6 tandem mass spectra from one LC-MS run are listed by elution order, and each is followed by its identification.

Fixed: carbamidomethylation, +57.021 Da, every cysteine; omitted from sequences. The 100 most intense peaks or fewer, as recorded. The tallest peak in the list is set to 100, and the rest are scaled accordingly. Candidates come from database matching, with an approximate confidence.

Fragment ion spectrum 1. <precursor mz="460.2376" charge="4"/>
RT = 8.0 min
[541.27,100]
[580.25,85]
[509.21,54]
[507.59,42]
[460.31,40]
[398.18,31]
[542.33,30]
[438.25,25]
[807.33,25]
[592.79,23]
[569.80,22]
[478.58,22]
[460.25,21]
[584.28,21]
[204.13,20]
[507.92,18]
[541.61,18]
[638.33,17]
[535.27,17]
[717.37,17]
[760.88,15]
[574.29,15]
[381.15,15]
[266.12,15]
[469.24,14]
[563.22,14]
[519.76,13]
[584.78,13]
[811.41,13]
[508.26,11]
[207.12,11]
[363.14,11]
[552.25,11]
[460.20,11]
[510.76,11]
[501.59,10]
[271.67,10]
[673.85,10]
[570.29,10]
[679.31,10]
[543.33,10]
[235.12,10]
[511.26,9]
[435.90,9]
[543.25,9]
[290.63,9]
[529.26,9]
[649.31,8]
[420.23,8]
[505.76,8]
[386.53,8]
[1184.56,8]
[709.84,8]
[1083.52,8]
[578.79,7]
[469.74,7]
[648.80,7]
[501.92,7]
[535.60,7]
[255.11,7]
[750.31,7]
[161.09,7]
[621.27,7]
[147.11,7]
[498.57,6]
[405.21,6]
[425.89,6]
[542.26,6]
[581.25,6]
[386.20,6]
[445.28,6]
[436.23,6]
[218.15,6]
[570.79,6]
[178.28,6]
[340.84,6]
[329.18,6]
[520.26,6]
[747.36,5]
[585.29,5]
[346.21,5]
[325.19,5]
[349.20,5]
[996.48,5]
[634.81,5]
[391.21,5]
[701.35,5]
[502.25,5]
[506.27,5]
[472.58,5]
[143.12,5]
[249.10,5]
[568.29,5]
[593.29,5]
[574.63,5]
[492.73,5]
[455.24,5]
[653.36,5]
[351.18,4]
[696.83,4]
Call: SRNRHSAQTEEPVQAK
How sure: strong
Theoretical neutral mass: 1836.9191 Da
Annotated peaks:
147.11 y1
218.15 y2
271.67 y5^2
329.18 y3-NH3
346.21 y3
405.21 b7^2
445.28 y4
469.24 b8^2
469.74 b8^2 13C
510.76 b9-H2O^2
511.26 b9-H2O^2 13C
519.76 b9^2
520.26 b9^2 13C
542.26 y10-NH3^2
542.33 y5
543.33 y5 13C
584.28 b10^2
584.78 b10^2 13C
585.29 b10^2 13C2
648.80 b11^2
649.31 b11^2 13C
653.36 y6-H2O
Further peaks fit a co-eluting peptide: HQDQAVTSSAHHRGGHGVPHGK (5+, m/z 460.83): y2 204.13, b2 266.12, b3 381.15, y4 438.25, b4 509.21, b5 580.25, b6 679.31

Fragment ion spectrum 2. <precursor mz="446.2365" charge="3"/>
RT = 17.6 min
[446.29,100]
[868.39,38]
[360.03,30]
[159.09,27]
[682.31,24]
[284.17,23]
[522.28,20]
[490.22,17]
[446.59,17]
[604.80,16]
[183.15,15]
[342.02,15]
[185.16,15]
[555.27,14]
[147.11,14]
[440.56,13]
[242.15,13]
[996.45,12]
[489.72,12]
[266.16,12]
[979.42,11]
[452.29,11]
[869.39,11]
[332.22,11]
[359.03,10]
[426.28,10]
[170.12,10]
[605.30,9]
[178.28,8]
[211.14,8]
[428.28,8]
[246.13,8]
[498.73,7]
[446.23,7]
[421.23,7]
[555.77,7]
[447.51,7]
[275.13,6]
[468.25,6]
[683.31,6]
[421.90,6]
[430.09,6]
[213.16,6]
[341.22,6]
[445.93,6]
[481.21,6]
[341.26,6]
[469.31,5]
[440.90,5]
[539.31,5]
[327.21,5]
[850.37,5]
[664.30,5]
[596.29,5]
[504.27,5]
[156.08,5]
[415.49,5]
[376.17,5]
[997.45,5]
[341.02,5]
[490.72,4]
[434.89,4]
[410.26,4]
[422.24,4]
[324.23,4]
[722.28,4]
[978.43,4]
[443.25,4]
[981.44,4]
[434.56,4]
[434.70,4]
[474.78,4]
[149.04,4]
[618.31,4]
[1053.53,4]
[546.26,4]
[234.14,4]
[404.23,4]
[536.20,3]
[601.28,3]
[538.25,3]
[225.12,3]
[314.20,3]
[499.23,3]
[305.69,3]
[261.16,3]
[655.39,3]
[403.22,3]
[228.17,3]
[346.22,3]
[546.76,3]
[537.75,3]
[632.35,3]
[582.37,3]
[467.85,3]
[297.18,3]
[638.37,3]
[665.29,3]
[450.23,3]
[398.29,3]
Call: KVIQWCTHHK
How sure: very strong
Theoretical neutral mass: 1335.6870 Da
Annotated peaks:
147.11 y1
159.09 W immonium
185.16 int. VI-CO
211.14 b2-NH3
213.16 int. VI
228.17 b2
242.15 int. IQ
266.16 y2-H2O
275.13 int. HH
284.17 y2
324.23 b3-NH3
341.22 int. VIQ
341.26 b3
376.17 int. THH
403.22 y3-H2O
421.23 y3
422.24 y3 13C
434.70 y6^2
440.56 precursor-NH3^3
440.90 precursor-NH3^3 13C
446.23 precursor^3
450.23 b7-NH3^2
452.29 b4-NH3
469.31 b4
489.72 y7-H2O^2
490.22 y7-NH3^2
490.72 y7-NH3^2 13C
498.73 y7^2
499.23 y7^2 13C
504.27 y4-H2O
522.28 y4
536.20 int. CTHH
546.26 y8-H2O^2
546.76 y8-H2O^2 13C
555.27 y8^2
555.77 y8^2 13C
596.29 y9-NH3^2
604.80 y9^2
605.30 y9^2 13C
638.37 b5-NH3
655.39 b5
664.30 y5-H2O
665.29 y5-NH3
682.31 y5
683.31 y5 13C
868.39 y6
869.39 y6 13C
978.43 y7-H2O
979.42 y7-NH3
996.45 y7
997.45 y7 13C
1053.53 b8

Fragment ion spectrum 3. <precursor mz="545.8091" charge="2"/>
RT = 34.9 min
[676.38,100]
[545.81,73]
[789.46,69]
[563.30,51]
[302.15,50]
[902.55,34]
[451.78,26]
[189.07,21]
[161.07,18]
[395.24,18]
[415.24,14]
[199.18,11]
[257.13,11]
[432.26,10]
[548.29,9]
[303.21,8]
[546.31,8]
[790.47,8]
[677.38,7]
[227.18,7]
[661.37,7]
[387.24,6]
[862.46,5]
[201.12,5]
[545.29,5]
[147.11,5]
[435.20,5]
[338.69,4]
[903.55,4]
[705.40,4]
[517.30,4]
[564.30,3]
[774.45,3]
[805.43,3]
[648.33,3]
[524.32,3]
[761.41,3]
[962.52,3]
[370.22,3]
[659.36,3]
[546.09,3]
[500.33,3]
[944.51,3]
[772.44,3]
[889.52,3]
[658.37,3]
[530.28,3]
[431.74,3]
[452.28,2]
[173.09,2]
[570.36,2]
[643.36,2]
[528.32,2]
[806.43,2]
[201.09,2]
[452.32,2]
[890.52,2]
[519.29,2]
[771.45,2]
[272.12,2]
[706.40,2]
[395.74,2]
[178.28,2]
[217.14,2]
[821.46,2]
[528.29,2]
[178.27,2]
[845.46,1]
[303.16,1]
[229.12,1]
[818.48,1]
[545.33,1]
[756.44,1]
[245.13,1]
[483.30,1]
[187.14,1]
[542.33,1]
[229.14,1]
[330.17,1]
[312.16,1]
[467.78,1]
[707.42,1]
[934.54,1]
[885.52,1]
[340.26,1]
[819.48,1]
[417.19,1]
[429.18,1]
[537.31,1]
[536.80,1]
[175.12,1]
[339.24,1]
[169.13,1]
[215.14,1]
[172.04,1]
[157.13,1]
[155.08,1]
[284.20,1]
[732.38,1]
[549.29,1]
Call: GMLLLMERK
How sure: very strong
Theoretical neutral mass: 1089.6039 Da
Annotated peaks:
147.11 y1
161.07 a2
189.07 b2
199.18 int. LL-CO
217.14 int. ML-CO
227.18 int. LL
245.13 int. ML
302.15 b3
303.16 b3 13C
303.21 y2
338.69 y5^2
340.26 int. LLL
387.24 a4
395.24 y6^2
395.74 y6^2 13C
415.24 b4
417.19 int. MER
432.26 y3
451.78 y7^2
452.28 y7^2 13C
500.33 a5
517.30 y8^2
528.32 b5
530.28 int. LMER
536.80 precursor-H2O^2
537.31 precursor-H2O^2 13C
545.81 precursor^2
546.31 precursor^2 13C
563.30 y4
564.30 y4 13C
658.37 y5-H2O
659.36 b6
676.38 y5
677.38 y5 13C
771.45 y6-H2O
772.44 y6-NH3
789.46 y6
790.47 y6 13C
885.52 y7-NH3
902.55 y7
903.55 y7 13C
944.51 b8
Further peaks fit a co-eluting peptide: AEAISLQMVK (2+, m/z 545.30): b2 201.09, b3 272.12, y6 705.40, y7 818.48, y8 889.52

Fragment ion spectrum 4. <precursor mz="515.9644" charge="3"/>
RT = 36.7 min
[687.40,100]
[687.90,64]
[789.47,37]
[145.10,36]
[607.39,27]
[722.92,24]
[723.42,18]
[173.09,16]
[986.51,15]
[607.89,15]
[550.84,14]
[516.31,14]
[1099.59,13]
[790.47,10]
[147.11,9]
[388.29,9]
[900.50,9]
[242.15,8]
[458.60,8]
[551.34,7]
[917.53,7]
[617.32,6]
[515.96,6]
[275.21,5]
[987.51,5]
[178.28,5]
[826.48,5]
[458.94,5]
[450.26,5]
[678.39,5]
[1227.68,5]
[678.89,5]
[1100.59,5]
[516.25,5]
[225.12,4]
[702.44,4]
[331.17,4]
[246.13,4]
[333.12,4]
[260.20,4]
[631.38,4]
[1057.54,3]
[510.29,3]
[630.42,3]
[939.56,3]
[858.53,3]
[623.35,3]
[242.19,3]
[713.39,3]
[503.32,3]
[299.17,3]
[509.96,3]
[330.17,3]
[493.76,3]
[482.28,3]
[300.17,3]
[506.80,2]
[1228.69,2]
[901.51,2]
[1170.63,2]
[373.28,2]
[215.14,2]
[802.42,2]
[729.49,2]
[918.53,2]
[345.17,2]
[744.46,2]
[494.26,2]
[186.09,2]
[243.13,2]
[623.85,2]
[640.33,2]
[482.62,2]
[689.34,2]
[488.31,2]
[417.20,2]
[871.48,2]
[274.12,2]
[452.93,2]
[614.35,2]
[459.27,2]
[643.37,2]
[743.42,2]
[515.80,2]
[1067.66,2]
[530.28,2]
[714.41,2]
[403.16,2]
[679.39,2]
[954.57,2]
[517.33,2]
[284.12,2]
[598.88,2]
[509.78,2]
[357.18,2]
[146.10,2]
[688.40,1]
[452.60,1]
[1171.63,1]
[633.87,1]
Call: TACLSRILQDLKK
How sure: very strong
Theoretical neutral mass: 1544.8708 Da
Annotated peaks:
145.10 a2
146.10 a2 13C
147.11 y1
173.09 b2
242.15 int. LQ
242.19 int. LK
246.13 int. CL-CO
274.12 int. CL
275.21 y2
333.12 b3
345.17 b6^2
357.18 int. LQD
388.29 y3
458.60 y11^3
458.94 y11^3 13C
459.27 y11^3 13C2
482.28 y12^3
482.62 y12^3 13C
503.32 y4
509.96 precursor-H2O^3
510.29 precursor-NH3^3
515.96 precursor^3
550.84 y9^2
551.34 y9^2 13C
598.88 y10-NH3^2
607.39 y10^2
607.89 y10^2 13C
614.35 y5-NH3
631.38 y5
678.39 y11-H2O^2
678.89 y11-H2O^2 13C
679.39 y11-H2O^2 13C2
687.40 y11^2
687.90 y11^2 13C
688.40 y11^2 13C2
689.34 b6
714.41 y12-NH3^2
722.92 y12^2
723.42 y12^2 13C
744.46 y6
802.42 b7

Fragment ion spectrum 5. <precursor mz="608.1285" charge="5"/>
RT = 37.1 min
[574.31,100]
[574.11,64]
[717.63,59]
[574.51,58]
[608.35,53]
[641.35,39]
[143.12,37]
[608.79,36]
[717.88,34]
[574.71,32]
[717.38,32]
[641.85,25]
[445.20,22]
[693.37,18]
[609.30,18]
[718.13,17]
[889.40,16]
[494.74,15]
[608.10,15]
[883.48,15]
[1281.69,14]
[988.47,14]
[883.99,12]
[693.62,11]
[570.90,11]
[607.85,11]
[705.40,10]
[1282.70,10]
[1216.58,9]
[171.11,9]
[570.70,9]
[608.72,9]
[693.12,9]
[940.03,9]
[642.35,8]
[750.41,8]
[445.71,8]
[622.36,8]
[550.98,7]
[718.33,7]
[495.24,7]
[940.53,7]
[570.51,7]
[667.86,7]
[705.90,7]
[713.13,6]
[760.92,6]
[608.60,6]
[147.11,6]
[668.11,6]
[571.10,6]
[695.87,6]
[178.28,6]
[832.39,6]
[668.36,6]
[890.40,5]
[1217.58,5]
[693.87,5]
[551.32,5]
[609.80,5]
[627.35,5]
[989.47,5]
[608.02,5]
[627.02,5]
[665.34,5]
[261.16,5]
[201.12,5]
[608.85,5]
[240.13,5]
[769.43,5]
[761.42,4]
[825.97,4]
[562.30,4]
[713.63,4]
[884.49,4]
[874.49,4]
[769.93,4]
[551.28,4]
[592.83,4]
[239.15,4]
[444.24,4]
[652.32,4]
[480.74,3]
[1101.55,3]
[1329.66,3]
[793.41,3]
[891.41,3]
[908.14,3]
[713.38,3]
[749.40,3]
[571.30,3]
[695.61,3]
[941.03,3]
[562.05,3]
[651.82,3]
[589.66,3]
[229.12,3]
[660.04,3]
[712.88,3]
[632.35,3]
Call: GLPTGRSSTSDVLDIQKPPLSHQTFLNK
How sure: very strong
Theoretical neutral mass: 3035.6040 Da
Annotated peaks:
143.12 a2
147.11 y1
171.11 b2
261.16 y2
444.24 y7^2
550.98 y14^3
551.32 y14^3 13C
574.11 y26^5
574.31 y26^5 13C
574.51 y26^5 13C2
574.71 y26^5 13C3
592.83 y10^2
622.36 y5
627.02 y16^3
627.35 y16^3 13C
632.35 y11-H2O^2
641.35 y11^2
641.85 y11^2 13C
642.35 y11^2 13C2
660.04 y17^3
705.40 y12^2
705.90 y12^2 13C
717.38 b21^3
750.41 y6
760.92 y13-NH3^2
761.42 y13-NH3^2 13C
769.43 y13^2
769.93 y13^2 13C
825.97 y14^2
874.49 y15-H2O^2
883.48 y15^2
883.99 y15^2 13C
884.49 y15^2 13C2
940.03 y16^2
940.53 y16^2 13C
941.03 y16^2 13C2
1281.69 y11
1282.70 y11 13C

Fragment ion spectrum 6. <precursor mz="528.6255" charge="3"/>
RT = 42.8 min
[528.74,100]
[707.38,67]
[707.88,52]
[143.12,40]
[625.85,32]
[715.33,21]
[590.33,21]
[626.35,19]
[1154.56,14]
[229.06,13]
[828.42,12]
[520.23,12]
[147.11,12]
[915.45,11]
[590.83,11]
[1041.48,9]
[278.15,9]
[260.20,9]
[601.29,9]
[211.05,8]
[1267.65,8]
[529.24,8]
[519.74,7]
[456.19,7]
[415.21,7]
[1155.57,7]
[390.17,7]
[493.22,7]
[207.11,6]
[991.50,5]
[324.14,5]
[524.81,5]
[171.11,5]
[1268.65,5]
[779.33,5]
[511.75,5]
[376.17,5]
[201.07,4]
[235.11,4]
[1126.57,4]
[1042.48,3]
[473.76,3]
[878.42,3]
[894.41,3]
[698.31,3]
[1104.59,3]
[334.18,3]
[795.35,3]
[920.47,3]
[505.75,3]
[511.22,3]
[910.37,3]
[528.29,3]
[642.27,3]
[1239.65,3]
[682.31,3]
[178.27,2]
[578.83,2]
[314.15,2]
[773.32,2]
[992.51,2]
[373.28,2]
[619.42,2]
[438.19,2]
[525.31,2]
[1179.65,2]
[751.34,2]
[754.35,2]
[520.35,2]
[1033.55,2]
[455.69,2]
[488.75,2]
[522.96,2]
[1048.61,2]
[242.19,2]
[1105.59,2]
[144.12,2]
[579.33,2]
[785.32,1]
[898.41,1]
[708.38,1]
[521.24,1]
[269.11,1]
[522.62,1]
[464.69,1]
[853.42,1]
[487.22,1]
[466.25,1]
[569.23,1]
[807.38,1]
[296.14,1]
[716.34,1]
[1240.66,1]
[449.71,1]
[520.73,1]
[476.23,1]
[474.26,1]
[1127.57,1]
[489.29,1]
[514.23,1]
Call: GIYAMASRDVFLLK
How sure: very strong
Theoretical neutral mass: 1582.8541 Da
Annotated peaks:
143.12 a2
144.12 a2 13C
147.11 y1
171.11 b2
207.11 int. YA-CO
235.11 int. YA
242.19 y2-H2O
260.20 y2
334.18 b3
373.28 y3
489.29 y8^2
520.35 y4
522.62 precursor-H2O^3
522.96 precursor-H2O^3 13C
524.81 y9^2
525.31 y9^2 13C
590.33 y10^2
590.83 y10^2 13C
619.42 y5
625.85 y11^2
626.35 y11^2 13C
707.38 y12^2
707.88 y12^2 13C
708.38 y12^2 13C2
1048.61 y9
1179.65 y10

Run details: Species listed for the study: Homo sapiens and Mus musculus. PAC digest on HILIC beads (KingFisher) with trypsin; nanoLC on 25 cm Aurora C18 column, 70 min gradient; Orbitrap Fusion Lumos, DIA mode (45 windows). Proteolysis: trypsin. The fragmentation method was HCD, and the measurements were made on Orbitrap Fusion Lumos.